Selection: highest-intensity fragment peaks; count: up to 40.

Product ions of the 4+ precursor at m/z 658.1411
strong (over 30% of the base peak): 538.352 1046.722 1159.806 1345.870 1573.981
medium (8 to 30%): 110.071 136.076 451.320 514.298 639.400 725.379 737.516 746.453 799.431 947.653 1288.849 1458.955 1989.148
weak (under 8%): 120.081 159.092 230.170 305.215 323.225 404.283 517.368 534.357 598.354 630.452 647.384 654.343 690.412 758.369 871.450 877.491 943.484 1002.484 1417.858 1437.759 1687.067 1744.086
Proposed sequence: [TMTpro]-K[TMTpro]PLVLEGLDLGSC[Carbamidomethyl]TSK[TMTpro] (near certain)
Mods: a TMTpro tag on the N-terminus, a TMTpro tag on K1, carbamidomethylation on C13 and a TMTpro tag on K16
Error: +0.4 ppm
Matched intensity: 69%
Bond coverage: 14 of 15
Measured neutral mass: 2628.535 Da
Order not fixed by the main ion series: P2-L3
Fragment matches: y1 +K[TMTpro] 451.32 | y2 +S 538.35 | y3 +T 639.40 | y4 +C[Carbamidomethyl] 799.43 | y6 +GS 943.48 | b1 +[TMTpro]-K[TMTpro] 737.52 | b3 +PL 947.65 | b4 +V 1046.72 | b5 +L 1159.81 | b6 +E 1288.85 | b7 +G 1345.87 | b8 +L 1458.96 | b9 +D 1573.98 | b10 +L 1687.07 | b11 +G 1744.09 | whole tag 305.22

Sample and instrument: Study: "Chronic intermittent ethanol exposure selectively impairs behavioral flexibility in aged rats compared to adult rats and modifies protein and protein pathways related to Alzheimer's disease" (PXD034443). This one is from Rattus norvegicus. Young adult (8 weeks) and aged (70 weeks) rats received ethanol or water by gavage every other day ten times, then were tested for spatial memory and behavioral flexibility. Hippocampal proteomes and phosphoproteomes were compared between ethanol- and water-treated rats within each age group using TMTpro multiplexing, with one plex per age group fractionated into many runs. Experimental condition: material: hippocampus; time: young adult (8 weeks old at start); tmt mix: ethanol gavage and water gavage rats; fraction: 15. Cleaved with trypsin. Instrument | Q Exactive HF.